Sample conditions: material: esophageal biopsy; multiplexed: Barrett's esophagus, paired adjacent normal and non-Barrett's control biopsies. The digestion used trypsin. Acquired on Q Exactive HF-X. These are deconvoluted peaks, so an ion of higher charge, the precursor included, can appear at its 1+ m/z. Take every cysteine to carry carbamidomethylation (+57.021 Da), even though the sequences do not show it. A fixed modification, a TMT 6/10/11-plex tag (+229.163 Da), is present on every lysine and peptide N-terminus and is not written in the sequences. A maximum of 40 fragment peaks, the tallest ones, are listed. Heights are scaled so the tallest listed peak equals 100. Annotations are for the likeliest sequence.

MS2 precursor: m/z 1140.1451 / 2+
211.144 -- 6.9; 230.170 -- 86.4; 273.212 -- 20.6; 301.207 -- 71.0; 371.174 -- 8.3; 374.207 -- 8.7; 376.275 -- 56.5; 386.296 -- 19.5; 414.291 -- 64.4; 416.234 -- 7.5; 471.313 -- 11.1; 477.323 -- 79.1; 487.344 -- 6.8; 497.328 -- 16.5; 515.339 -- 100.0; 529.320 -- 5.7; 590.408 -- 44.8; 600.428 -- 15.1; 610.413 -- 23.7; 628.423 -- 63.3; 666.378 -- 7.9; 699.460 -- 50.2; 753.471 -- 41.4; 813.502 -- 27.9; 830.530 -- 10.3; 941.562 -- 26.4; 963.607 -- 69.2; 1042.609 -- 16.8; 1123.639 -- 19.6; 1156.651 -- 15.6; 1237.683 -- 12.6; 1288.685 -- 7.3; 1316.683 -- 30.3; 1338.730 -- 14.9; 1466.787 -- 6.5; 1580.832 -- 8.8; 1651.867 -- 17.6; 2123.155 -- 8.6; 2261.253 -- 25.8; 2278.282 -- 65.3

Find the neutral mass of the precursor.
By the relation M = (m/z − 1.00728) × 2, M is 2278.276 Da.

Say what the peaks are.
mz,ion
376.275,y1+
477.323,y2+
590.408,y3+
753.471,y4+
963.607,y6+
1123.639,y7+
1237.683,y8+
1338.730,y9+
1466.787,y10+
1580.832,y11+
1651.867,y12+
301.207,b1+
414.291,b2+
515.339,b3+
628.423,b4+
699.460,b5+
813.502,b6+
941.562,b7+
1042.609,b8+
1156.651,b9+
1316.683,b10+
497.328,b3-H2O+
610.413,b4-H2O+
273.212,a1+
386.296,a2+
487.344,a3+
600.428,a4+
1288.685,a10+
211.144,internal-PL
371.174,internal-CPL
374.207,internal-PLY
230.170,tag ion

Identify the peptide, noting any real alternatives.
AITIANQTNCPLYITK
Chance of being right: 0.99

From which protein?
Dihydropyrimidinase-related protein 2 (DPYSL2, Q16555), residues 239 to 254.